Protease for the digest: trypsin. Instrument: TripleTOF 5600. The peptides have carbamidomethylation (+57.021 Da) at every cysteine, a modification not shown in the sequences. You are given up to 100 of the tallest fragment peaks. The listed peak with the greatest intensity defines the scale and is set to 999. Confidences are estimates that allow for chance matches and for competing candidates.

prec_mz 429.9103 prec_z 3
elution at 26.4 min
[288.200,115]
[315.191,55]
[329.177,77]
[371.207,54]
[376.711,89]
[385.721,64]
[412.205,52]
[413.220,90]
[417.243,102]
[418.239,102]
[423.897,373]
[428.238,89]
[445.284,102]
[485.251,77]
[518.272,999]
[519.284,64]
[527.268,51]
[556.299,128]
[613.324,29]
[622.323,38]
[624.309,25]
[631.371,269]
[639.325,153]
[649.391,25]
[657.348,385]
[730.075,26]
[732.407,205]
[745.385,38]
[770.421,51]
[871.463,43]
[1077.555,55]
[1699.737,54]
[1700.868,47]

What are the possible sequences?
1. KADLQTLTELR (prob. 0.99)

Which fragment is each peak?
288.200: y_2
417.243: y_3
518.272: y_4
631.371: y_5
732.407: y_6
428.238: b_4
556.299: b_5
657.348: b_6
329.177: b_6 2+
770.421: b_7
385.721: b_7 2+
871.463: b_8
639.325: b_6-H2O
376.711: b_7-H2O 2+
423.897: precursor-H2O 3+
519.284: y_4 iso1